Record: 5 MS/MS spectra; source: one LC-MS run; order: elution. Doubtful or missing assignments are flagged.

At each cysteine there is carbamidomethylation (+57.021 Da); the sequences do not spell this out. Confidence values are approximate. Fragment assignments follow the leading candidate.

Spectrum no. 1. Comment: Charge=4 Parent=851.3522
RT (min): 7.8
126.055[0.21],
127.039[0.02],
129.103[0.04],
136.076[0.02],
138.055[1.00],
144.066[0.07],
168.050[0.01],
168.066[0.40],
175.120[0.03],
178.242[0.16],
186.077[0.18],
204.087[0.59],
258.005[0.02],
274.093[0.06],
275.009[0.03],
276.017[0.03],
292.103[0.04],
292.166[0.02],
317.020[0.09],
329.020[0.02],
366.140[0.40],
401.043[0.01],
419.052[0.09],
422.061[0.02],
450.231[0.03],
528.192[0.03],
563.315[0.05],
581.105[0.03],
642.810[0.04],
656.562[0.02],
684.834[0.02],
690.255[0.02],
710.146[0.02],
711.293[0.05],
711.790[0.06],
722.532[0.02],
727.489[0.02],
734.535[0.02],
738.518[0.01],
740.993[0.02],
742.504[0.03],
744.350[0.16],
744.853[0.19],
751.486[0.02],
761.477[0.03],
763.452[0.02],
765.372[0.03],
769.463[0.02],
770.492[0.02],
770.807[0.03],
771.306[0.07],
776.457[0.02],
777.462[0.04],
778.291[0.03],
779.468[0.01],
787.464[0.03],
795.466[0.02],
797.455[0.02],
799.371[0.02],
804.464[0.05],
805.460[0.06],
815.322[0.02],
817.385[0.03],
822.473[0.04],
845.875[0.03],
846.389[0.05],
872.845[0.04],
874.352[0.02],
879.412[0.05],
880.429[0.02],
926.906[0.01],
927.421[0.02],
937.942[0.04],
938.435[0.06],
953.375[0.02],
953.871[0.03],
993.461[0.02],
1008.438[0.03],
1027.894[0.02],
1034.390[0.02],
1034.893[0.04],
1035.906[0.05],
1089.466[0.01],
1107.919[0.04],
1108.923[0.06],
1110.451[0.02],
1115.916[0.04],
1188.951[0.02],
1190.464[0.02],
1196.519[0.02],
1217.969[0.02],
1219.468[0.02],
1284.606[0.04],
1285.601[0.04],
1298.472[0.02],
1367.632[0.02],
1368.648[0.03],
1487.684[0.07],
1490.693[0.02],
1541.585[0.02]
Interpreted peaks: y1 +R (175.120), y4 +SST (450.231), y5 +I (563.315), y7 +SD (765.372), y8 +N (879.412), y9 +N (993.461), b2 +YK (292.166), b7-H2O (817.385), HexNAc fragment oxonium (138.055), HexNAc fragment oxonium (144.066), HexNAc-2H2O oxonium (168.066), HexNAc-H2O oxonium (186.077), HexNAc oxonium (204.087), HexHexNAc oxonium (366.140), Hex2HexNAc oxonium (528.192), Y0^2+ (642.810), Y1^2+ (744.350), Imm-Y (136.076), Y1^2+ iso1 (744.853)
Peptide: YKNNSDISSTR, glycosylated (about 2118 Da of glycan, composition uncertain)
Confidence in the match: highly likely

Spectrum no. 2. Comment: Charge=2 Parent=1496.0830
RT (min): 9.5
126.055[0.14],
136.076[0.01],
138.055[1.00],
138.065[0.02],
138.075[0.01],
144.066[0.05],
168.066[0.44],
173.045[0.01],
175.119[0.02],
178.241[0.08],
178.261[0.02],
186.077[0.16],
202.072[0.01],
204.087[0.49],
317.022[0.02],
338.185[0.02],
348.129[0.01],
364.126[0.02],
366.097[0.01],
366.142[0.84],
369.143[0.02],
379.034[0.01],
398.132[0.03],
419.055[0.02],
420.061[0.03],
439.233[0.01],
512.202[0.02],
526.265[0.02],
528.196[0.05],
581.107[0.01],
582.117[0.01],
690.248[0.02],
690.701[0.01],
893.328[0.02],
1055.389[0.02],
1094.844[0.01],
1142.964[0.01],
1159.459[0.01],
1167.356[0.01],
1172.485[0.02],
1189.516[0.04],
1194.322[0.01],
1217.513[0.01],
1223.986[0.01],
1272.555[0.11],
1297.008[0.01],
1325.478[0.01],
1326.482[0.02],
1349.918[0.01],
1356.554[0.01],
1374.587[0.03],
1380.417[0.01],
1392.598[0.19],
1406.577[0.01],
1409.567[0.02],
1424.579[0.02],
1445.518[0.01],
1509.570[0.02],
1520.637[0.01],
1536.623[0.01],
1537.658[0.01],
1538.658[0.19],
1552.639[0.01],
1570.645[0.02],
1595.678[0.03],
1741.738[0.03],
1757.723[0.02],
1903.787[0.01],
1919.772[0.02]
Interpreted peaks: no assignments
Peptide: unassigned

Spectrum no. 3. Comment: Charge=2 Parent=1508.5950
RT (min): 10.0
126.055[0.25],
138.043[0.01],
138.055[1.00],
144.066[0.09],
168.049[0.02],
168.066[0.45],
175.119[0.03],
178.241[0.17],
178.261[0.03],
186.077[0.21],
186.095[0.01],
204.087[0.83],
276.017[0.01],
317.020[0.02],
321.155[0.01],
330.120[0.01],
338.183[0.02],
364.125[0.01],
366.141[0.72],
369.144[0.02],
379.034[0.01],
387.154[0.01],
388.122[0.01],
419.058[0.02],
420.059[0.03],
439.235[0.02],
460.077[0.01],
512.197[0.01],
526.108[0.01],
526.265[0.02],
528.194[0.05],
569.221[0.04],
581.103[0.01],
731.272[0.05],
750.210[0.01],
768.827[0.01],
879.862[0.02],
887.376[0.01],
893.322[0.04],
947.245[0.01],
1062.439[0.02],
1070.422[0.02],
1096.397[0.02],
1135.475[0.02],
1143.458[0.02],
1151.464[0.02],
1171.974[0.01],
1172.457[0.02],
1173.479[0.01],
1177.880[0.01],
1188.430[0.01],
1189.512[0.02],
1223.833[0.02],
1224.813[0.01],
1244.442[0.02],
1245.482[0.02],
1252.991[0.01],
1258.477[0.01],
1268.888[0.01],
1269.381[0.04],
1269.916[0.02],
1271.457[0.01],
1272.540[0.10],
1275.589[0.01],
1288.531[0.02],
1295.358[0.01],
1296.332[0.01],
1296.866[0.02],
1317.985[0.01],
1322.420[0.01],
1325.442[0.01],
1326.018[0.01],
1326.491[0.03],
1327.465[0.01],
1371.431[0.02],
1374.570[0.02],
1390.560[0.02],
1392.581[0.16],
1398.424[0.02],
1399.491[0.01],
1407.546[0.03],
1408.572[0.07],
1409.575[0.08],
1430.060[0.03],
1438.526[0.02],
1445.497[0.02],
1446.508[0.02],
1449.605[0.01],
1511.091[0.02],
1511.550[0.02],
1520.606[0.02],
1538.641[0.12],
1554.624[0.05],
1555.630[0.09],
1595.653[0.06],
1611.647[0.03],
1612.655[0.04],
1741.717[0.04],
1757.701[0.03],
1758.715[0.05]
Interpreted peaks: y1 +R (175.119), y2 +Y (338.183), y3 +T (439.235), y4 +S (526.265), b3 +EEQ (387.154), y2-NH3 (321.155), b3-H2O (369.144), HexNAc fragment oxonium (138.055), HexNAc fragment oxonium (144.066), HexNAc-2H2O oxonium (168.066), HexNAc-H2O oxonium (186.077), HexNAc oxonium (204.087), HexHexNAc oxonium (366.141), Hex2HexNAc oxonium (528.194), Y0 (1189.512), Y1 (1392.581), Y2 (1595.653)
Peptide: EEQYNSTYR plus an N-glycan near 1826 Da; its composition is open, taking the precursor as the M+1 isotope peak
Confidence in the match: highly likely

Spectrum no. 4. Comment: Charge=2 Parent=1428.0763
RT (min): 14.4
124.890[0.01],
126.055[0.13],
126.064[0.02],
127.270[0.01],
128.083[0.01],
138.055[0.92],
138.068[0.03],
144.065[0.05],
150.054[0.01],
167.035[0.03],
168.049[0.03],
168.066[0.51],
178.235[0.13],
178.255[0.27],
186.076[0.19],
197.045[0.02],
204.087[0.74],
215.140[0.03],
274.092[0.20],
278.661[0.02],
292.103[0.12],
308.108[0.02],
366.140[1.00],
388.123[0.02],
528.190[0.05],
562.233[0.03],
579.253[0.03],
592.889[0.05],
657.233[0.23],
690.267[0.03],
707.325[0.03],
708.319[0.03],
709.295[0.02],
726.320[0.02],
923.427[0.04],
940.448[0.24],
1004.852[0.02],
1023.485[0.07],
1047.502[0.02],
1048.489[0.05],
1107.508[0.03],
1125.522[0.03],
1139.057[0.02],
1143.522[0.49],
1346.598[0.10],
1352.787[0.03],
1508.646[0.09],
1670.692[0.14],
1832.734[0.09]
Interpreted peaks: y5 (579.253), y6 +F (726.320), b2 +TL (215.140), b6 (707.325), y5-NH3 (562.233), y6-H2O (708.319), y6-NH3 (709.295), HexNAc fragment oxonium (138.055), HexNAc fragment oxonium (144.065), HexNAc-2H2O oxonium (168.066), HexNAc-H2O oxonium (186.076), HexNAc oxonium (204.087), NeuAc-H2O oxonium (274.092), NeuAc oxonium (292.103), HexHexNAc oxonium (366.140), Hex2HexNAc oxonium (528.190), HexHexNAcNeuAc oxonium (657.233), Y0 (940.448), Y1 (1143.522), Y2 (1346.598), Y3 (1508.646), Y4 (1670.692), internal FC (308.108)
Peptide: TLFCN(HexNAc4Hex5NeuAc1)ASK selected as M+1
Confidence in the match: highly likely

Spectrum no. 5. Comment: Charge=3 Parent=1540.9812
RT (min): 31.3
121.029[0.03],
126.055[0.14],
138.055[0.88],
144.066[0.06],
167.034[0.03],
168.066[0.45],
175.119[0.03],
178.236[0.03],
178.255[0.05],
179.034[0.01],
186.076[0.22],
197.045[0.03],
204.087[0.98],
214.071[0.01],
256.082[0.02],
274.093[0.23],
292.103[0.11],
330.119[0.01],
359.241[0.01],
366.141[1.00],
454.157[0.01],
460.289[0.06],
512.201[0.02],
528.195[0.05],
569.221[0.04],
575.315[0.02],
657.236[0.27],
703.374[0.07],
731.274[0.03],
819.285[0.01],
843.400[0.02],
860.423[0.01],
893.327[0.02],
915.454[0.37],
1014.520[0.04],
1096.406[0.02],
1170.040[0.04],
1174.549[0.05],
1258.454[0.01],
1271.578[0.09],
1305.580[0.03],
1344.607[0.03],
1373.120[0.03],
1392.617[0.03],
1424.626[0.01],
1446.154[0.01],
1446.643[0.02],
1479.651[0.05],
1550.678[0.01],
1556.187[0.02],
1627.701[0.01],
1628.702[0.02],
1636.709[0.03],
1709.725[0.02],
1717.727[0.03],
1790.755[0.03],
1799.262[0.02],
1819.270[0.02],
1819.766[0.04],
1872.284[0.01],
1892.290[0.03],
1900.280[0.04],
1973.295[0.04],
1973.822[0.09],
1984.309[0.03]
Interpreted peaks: y1 +R (175.119), y3 +AI (359.241), y4 +T (460.289), y5 +D (575.315), y6 +Q (703.374), y8 +PD (915.454), y9 +V (1014.520), y10 +C (1174.549), y11 +M (1305.580), y12 +S (1392.617), y13 +S (1479.651), y14 +A (1550.678), b8 (860.423), b13 (1424.626), b15 +PD (1636.709), b8-NH3 (843.400), HexNAc fragment oxonium (138.055), HexNAc fragment oxonium (144.066), HexNAc-2H2O oxonium (168.066), HexNAc-H2O oxonium (186.076), HexNAc oxonium (204.087), HexHexNAc oxonium (366.141), HexHexNAcFuc oxonium (512.201), Hex2HexNAc oxonium (528.195), Y0^2+ (1170.040), Y1^2+ (1271.578), Y1+Fuc^2+ (1344.607), Y2^2+ (1373.120), Y2+Fuc^2+ (1446.154)
Peptide: GLTFQQNASSMCVPDQDTAIR carrying about 2280 Da of N-glycan of unsettled composition, taking the precursor as the M+2 isotope peak
Confidence in the match: highly likely

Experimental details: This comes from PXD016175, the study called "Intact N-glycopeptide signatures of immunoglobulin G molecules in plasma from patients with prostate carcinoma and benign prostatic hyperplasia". This one is from Homo sapiens. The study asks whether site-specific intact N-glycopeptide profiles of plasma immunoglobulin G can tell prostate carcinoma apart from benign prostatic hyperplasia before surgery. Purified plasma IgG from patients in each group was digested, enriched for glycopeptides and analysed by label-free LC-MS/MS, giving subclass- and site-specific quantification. The sample: material: blood plasma, purified IgG; clinical group: benign prostatic hyperplasia; extract: HILIC N-glycopeptide enrichment. Protease: trypsin. The peptide ions were fragmented by HCD; the mass spectrometer was Orbitrap Fusion Lumos.